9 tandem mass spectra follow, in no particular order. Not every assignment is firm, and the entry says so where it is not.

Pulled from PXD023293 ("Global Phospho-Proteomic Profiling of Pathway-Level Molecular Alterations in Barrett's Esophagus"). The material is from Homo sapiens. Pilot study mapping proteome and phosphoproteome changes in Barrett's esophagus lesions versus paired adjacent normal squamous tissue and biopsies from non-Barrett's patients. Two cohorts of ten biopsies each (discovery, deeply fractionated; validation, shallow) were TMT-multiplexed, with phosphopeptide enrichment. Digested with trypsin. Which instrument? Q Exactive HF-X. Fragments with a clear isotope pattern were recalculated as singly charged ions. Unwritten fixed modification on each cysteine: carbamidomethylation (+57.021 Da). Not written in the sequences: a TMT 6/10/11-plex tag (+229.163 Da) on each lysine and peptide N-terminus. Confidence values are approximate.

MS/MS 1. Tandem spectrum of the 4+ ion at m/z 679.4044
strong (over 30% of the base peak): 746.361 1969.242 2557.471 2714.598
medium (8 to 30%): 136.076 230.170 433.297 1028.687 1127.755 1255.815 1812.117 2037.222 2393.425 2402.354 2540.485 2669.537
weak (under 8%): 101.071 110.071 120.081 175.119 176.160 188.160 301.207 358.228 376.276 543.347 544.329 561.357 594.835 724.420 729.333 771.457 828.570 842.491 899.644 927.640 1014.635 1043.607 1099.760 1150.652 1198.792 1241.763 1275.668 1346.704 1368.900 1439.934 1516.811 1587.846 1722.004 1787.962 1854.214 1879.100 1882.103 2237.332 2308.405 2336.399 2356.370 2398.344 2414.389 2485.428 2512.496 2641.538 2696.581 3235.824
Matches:
1. AGIKVTVAGLAGKDPVQCSR (0.99)
Peaks accounted for: 2714.598: precursor; 746.361: y6; 1969.242: b14; 230.170: tag ion; 1255.815: b9; 1028.687: b6; 2540.485: b19; 1127.755: b7; 1198.792: b8; 175.119: y1; 828.570: b4; 927.640: b5; 2512.496: a19; 1368.900: b10; 1587.846: y13; 2414.389: y19; 1099.760: a7; 1439.934: b11; 899.644: a5; 1854.214: b13; 1516.811: y12; 1275.668: y9; 1787.962: y15; 101.071: Q immonium; 1346.704: y10; 301.207: b1; 358.228: b2; 729.333: y6-NH3

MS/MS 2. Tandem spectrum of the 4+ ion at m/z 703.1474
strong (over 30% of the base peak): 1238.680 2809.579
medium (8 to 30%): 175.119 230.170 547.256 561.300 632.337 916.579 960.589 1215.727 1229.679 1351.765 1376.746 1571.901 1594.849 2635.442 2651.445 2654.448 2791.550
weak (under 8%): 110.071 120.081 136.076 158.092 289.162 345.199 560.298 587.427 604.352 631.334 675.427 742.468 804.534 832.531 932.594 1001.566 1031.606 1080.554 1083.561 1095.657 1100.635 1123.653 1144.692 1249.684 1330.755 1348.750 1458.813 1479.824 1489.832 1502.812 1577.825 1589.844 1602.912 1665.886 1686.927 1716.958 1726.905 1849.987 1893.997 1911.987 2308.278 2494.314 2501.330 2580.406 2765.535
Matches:
1. KTGSQYDIQDAIDKGLVDR (0.99)
Peaks accounted for: 2809.579: precursor; 1238.680: b7; 175.119: y1; 916.579: y6; 1215.727: y9; 1594.849: b10; 230.170: tag ion; 960.589: b5; 1571.901: y12; 2635.442: b18; 1351.765: b8; 932.594: a5; 1330.755: y10; 1479.824: b9; 1123.653: b6; 1665.886: b11; 1458.813: y11; 1095.657: a6; 832.531: b4; 1893.997: b13; 1686.927: y13; 1031.606: y7; 1849.987: y14; 2308.278: b15; 587.427: b1; 136.076: Y immonium; 804.534: a4; 1144.692: y8; 1577.825: b10-NH3; 158.092: y1-NH3

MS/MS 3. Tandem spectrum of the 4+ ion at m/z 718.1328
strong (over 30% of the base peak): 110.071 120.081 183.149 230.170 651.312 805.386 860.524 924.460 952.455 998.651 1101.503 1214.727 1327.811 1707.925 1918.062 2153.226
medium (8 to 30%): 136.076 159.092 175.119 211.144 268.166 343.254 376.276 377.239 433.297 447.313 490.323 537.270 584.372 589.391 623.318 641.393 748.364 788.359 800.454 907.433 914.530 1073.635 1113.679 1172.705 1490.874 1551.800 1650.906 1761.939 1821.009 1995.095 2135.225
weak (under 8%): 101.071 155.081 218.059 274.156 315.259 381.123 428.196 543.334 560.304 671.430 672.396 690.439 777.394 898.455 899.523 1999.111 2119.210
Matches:
1. FCNPGFPIGCYITDKGHAK (0.99)
Peaks accounted for: 651.312: b3; 805.386: b5; 1707.925: y11; 120.081: F immonium; 1918.062: y13; 998.651: y5; 230.170: tag ion; 952.455: b6; 183.149: PI-CO internal; 1214.727: y7; 110.071: H immonium; 924.460: a6; 1327.811: y8; 1490.874: y9; 376.276: y1; 447.313: y2; 1821.009: y12; 537.270: b2; 641.393: y4; 1650.906: y10; 623.318: a3; 1113.679: y6; 748.364: b4; 136.076: Y immonium; 211.144: PI internal; 268.166: PIG internal; 584.372: y3; 377.239: b1; 788.359: b5-NH3; 218.059: GC internal; 381.123: GCY internal; 777.394: a5; 155.081: PG internal; 428.196: PIGC internal

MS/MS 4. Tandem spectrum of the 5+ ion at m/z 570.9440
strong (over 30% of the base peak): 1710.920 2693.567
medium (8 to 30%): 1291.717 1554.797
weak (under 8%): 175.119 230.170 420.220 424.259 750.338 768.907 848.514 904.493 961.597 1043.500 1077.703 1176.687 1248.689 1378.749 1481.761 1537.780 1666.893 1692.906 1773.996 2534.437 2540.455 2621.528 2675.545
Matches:
1. KSPENTEGKDGSKVTK (0.60)
2. something else (0.40)
Peaks accounted for: 230.170: tag ion; 1077.703: y6; 1773.996: b10

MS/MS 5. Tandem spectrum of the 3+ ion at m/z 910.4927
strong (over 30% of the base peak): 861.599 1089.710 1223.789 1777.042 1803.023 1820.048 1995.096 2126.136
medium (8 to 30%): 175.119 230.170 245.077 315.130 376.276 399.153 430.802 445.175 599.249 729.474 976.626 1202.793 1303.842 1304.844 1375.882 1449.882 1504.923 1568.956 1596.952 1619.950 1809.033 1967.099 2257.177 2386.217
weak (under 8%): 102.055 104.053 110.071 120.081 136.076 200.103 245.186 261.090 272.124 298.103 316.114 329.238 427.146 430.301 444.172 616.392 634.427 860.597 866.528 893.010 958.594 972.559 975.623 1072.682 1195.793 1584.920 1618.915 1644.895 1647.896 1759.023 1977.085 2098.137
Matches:
1. VSSLLHKPEFPDGEMMEVLI (0.99)
Peaks accounted for: 1995.096: b14; 2126.136: b15; 1223.789: b7; 1809.033: b12; 230.170: tag ion; 2386.217: b17; 1596.952: b10; 1967.099: a14; 1449.882: b9; 2257.177: b16; 729.474: b5; 1568.956: a10; 399.153: PDGE internal; 2098.137: a15; 104.053: M immonium; 616.392: b4; 1195.793: a7; 110.071: H immonium; 245.186: y2; 120.081: F immonium; 1977.085: b14-H2O; 102.055: E immonium; 329.238: b1; 866.528: b6

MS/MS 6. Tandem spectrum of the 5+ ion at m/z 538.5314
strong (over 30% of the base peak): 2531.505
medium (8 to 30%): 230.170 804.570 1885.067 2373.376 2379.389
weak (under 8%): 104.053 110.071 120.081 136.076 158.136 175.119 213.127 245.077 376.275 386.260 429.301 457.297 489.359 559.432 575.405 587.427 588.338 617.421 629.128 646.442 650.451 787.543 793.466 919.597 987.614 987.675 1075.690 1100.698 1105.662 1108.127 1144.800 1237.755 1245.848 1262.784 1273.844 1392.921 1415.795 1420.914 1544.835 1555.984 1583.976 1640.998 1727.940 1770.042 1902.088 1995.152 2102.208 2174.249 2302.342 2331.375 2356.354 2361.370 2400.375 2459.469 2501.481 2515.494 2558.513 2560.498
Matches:
1. KSLKEFYGEDAKK (0.99)
Peaks accounted for: 1885.067: b10; 230.170: tag ion; 804.570: y3; 376.275: y1; 1273.844: b5; 1105.662: y6; 1420.914: b6; 1555.984: a7; 1902.088: y10; 1583.976: b7; 2102.208: y12; 1415.795: y8; 1770.042: b9; 919.597: y4; 1392.921: a6; 559.432: a1; 1245.848: a5; 587.427: b1; 1640.998: b8; 136.076: Y immonium; 1544.835: y9; 120.081: F immonium; 787.543: b3; 1144.800: b4

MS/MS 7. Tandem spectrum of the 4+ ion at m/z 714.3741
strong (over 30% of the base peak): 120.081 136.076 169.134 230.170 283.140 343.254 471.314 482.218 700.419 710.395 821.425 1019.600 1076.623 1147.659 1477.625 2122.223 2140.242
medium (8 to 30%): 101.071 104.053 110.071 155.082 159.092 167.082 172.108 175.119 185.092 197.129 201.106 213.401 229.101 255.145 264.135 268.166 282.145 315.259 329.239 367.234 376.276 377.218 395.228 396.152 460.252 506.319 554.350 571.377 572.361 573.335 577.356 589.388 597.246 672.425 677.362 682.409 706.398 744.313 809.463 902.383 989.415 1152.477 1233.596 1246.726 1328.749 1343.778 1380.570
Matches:
1. IYAEDPSNNFMPVAGPLVHLSTPR (0.99)
Peaks accounted for: 821.425: b5; 1147.659: y11; 230.170: tag ion; 1076.623: y10; 343.254: b1; 710.395: y6; 120.081: F immonium; 1019.600: y9; 136.076: Y immonium; 1343.778: y13; 706.398: b4; 175.119: y1; 110.071: H immonium; 809.463: y7; 268.166: PVA internal; 1233.596: b9; 577.356: b3; 506.319: b2; 460.252: y4; 315.259: a1; 573.335: y5; 1246.726: y12; 104.053: M immonium; 255.145: y2-NH3; 367.234: GPLV internal

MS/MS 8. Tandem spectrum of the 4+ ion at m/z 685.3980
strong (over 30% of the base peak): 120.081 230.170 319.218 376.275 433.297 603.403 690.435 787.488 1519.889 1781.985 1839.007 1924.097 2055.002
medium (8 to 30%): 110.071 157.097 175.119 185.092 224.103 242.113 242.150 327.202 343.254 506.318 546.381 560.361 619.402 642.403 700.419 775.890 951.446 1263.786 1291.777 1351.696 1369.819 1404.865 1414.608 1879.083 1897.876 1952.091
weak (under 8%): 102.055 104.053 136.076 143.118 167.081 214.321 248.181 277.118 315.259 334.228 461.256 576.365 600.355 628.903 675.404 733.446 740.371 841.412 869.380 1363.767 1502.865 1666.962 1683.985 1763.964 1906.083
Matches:
1. LYLNSNKLDFDGLPSGIGK (0.99)
Peaks accounted for: 1839.007: b12; 433.297: y2; 230.170: tag ion; 787.488: y6; 1519.889: b9; 1781.985: b11; 690.435: y5; 603.403: y4; 1924.097: a13; 120.081: F immonium; 376.275: y1; 1291.777: b7; 506.318: b2; 343.254: b1; 1952.091: b13; 242.113: PSG internal; 700.419: NKLD internal; 185.092: PS internal; 1404.865: b8; 157.097: PS-CO internal; 546.381: y3; 619.402: b3; 224.103: PSG-H2O internal; 1263.786: a7; 315.259: a1; 136.076: Y immonium; 733.446: b4; 1763.964: b11-H2O; 1502.865: b9-NH3; 167.081: PS-H2O internal; 1666.962: b10

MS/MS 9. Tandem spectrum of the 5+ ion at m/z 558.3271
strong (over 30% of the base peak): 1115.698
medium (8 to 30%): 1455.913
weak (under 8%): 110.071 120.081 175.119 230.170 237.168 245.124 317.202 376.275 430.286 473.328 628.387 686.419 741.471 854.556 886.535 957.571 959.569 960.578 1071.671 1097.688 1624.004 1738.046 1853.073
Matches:
1. GKKPIEDPANDTVDFPK (0.90)
Peaks accounted for: 1455.913: b7; 473.328: y2; 1853.073: b11; 230.170: tag ion; 120.081: F immonium; 376.275: y1; 1624.004: b9; 1738.046: b10; 237.168: y2 2+